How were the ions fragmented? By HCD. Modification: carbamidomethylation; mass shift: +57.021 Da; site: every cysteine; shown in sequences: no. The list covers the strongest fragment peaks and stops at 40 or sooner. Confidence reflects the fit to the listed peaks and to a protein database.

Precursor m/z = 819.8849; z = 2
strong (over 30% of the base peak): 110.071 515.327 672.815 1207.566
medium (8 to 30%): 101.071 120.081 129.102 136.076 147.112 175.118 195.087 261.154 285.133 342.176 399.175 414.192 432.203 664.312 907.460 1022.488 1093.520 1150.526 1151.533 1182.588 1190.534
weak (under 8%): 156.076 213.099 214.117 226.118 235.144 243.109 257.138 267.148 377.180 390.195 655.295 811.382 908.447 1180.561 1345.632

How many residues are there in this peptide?
It contains 13 residues.

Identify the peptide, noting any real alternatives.
FFHGQDNYDQLVR
How sure: 0.99
Other candidates: none close

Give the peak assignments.
175.118,y1
515.327,y4
907.460,y7
1022.488,y8
1207.566,y10
672.815,y11 2+
432.203,b3
1190.534,y10-NH3
414.192,b3-H2O
267.148,a2
195.087,internal HG
257.138,internal FH-CO
285.133,internal FH
101.071,immonium Q
110.071,immonium H
120.081,immonium F
136.076,immonium Y

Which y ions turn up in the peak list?
y1, y4, y7, y8, y10 and y11.

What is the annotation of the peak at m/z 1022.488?
That's y8 at m/z 1022.488, in other words the last 8 residues (DNYDQLVR), charge 1+.

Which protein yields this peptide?
Casein kinase II subunit alpha' (CSNK2A2, P19784), residues 233 to 245.

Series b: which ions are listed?
b3.